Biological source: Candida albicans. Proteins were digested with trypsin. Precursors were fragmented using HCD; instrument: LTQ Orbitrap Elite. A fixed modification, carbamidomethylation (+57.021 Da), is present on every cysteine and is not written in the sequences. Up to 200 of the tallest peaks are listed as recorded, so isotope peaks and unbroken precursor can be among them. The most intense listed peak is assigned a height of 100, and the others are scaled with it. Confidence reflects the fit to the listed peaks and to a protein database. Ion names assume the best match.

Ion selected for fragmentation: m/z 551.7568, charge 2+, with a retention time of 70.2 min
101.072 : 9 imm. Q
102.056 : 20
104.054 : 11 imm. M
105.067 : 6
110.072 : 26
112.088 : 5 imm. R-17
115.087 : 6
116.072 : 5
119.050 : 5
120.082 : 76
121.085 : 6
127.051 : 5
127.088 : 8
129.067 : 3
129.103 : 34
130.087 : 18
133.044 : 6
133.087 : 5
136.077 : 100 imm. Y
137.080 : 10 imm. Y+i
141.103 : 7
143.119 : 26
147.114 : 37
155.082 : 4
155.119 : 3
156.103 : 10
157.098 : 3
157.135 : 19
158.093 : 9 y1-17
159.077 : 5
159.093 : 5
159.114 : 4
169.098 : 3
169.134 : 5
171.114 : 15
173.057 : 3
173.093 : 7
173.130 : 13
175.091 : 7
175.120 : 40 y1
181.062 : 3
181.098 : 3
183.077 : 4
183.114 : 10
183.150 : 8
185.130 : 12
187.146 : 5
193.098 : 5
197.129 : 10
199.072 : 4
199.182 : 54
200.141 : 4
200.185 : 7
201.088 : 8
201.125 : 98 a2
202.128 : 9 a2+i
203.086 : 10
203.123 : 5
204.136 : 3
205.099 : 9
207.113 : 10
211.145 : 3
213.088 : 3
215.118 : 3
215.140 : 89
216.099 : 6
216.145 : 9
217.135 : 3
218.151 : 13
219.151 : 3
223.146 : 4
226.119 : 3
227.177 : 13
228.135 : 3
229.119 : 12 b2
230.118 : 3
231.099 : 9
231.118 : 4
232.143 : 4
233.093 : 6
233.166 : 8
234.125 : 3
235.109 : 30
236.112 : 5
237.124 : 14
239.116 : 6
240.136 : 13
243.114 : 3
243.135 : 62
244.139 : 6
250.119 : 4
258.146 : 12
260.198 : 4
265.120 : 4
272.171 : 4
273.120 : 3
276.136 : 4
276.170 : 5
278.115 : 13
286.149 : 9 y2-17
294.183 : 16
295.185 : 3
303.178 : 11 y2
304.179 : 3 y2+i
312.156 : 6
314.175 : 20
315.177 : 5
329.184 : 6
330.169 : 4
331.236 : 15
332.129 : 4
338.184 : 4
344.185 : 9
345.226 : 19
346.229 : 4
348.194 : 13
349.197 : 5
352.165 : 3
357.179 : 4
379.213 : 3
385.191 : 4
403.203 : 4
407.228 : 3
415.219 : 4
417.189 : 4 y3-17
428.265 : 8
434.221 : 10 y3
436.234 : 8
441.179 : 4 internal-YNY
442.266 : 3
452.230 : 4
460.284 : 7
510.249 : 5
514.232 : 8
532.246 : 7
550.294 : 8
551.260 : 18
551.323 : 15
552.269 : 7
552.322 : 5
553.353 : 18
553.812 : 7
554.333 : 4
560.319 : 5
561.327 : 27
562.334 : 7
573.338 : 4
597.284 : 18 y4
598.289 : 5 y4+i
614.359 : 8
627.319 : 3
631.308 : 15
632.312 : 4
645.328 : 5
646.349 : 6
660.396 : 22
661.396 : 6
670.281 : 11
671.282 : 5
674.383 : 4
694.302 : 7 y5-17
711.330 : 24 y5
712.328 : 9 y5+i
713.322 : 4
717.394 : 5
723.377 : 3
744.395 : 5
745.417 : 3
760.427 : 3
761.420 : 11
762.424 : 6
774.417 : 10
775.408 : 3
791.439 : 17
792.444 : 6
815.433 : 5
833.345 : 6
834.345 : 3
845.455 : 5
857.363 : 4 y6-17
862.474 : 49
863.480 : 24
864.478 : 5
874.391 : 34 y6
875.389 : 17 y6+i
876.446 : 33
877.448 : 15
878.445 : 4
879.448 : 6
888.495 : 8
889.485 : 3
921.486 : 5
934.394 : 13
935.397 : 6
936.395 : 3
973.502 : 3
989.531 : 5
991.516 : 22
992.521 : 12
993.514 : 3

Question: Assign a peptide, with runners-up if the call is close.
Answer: DIYNYMQR
Confidence: confident, 99%

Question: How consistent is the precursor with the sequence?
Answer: Against the calculated m/z of 551.7529, the error is +7.0 ppm.

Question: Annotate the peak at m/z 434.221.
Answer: The ion y3 accounts for m/z 434.221: the last 3 residues (MQR), charge 1+.

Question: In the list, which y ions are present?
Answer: y1, y2, y3, y4, y5 and y6.

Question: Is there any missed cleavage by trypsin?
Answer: No site was missed.